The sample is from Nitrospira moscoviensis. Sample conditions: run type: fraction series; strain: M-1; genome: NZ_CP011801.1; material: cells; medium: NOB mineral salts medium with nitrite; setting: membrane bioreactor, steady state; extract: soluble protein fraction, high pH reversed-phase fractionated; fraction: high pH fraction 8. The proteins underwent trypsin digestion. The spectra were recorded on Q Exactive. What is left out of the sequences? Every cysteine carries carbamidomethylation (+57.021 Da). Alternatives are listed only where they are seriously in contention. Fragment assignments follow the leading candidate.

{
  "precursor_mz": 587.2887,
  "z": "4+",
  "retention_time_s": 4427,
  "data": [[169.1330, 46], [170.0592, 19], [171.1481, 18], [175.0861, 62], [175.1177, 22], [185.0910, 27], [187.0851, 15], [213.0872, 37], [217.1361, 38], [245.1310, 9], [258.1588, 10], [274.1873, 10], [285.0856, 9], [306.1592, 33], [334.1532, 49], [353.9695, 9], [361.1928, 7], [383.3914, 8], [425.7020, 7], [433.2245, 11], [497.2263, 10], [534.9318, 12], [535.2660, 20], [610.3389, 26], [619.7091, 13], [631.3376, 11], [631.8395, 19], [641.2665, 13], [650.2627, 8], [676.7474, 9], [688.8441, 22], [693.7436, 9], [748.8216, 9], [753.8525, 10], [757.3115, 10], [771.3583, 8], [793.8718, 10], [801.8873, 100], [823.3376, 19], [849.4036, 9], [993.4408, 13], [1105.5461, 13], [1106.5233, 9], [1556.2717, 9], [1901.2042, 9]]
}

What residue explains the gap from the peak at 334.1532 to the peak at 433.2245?
Peak-to-peak difference 99.0713; matches valine (V), residue mass 99.0684.

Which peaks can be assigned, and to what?
y1 +R: 175.1177
y2 +V: 274.1873
y5 +QAH: 610.3389
y9: 1105.5461
y10 2+ +R: 631.3376
y11 2+ +D: 688.8441
y13 2+ +PE: 801.8873
y13 3+: 534.9318
b2 +FW: 334.1532
b3 +V: 433.2245
b12-H2O 2+: 753.8525
a2: 306.1592
y13 3+ 13C: 535.2660

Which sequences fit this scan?
FWVVPDPEDRPWPDQAHVR (99%)

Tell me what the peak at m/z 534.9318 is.
The peak at m/z 534.9318 is the ion y13 3+, which here means the last 13 residues (PEDRPWPDQAHVR), charge 3+.

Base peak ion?
For m/z 801.8873, the assignment is y13 2+: the last 13 residues (PEDRPWPDQAHVR), charge 2+.